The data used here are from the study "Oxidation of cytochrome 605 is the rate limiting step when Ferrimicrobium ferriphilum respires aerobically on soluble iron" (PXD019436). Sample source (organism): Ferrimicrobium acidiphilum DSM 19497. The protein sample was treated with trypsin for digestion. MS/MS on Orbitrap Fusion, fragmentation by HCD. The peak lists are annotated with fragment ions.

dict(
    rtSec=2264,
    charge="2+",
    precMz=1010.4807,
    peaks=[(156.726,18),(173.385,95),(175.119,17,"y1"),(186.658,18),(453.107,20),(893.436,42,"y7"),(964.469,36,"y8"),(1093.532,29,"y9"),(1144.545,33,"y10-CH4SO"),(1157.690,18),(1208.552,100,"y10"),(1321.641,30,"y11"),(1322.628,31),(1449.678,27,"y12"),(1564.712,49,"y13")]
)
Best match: VVEQDQLDEATM[Oxidation]DLLER, 99%
Modified residues: oxidation on M12 | Chemical formula: C83H138N22O34S | Precursor error: +0.1 ppm | Bond coverage: 8 of 16 | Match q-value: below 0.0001 | Protein match: Enoyl-CoA hydratase domain-containing protein 3, mitochondrial (scpB, A0A0D8FYW5) | Organism: Ferrimicrobium acidiphilum | Residues whose order the peaks leave open: V1-Q4, T11-E16